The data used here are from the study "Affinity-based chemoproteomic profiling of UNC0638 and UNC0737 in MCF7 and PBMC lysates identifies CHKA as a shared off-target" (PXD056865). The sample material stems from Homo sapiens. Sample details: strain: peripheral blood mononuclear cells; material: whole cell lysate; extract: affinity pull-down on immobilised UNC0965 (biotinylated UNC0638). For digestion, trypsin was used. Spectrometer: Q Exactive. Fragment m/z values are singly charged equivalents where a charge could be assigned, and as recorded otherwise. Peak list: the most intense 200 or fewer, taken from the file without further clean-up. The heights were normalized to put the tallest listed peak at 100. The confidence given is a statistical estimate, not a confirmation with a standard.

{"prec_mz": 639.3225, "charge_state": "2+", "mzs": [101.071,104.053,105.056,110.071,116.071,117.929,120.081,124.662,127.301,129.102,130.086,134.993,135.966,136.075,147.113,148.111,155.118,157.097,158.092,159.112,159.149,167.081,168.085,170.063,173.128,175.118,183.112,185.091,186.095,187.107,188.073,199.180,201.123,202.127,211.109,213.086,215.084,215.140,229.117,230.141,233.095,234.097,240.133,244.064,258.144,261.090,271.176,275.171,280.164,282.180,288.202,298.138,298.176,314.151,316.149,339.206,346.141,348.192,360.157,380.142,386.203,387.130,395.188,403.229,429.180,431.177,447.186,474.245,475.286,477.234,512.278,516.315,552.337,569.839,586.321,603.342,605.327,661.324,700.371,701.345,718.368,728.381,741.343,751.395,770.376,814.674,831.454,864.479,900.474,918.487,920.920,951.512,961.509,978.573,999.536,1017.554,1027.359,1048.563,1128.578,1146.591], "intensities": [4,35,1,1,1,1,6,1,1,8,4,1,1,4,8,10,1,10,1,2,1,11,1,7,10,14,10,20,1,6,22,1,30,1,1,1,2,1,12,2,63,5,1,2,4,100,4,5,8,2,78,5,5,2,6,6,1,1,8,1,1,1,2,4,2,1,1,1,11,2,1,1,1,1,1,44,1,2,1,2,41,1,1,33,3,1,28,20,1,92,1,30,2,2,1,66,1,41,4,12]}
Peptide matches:
* MEVSLDSLDLR (confidence 0.99)
Precursor error: -2.2 ppm; Explained intensity: 68%; Source protein: Histone-lysine N-methyltransferase EHMT1 (EHMT1, Q9H9B1); Specificity: one end was not made by the enzyme; Order not fixed by the main ion series: none
Annotation: b2 = 261.090 | y8 = 918.487 | y2 = 288.202 | y9 = 1017.554 | a2 = 233.095 | y5 = 603.342 | y6 = 718.368 | imm M = 104.053 | internal SL = 201.123 | y7 = 831.454 | y1 = 175.118 | y10 = 1146.591 | internal EV = 229.117 | internal SL-CO = 173.128 | internal SL-H2O = 183.112 | b3 = 360.157 | internal EVS = 316.149 | internal VS = 187.107 | internal EVS-H2O = 298.138 | a2 iso1 = 234.097 | y3 = 403.229 | y2-NH3 = 271.176 | y10-H2O = 1128.578 | internal VS-CO = 159.112 | b4-H2O = 429.180 | y6-NH3 = 701.345 | y5-NH3 = 586.321 | imm M iso1 = 105.056 | y8-H2O = 900.474 | y9-H2O = 999.536 | internal EV-H2O = 211.109 | internal DSLD = 431.177 | b4 = 447.186 | y4 = 516.315 | y1-NH3 = 158.092 | internal SL iso1 = 202.127 | y3-NH3 = 386.203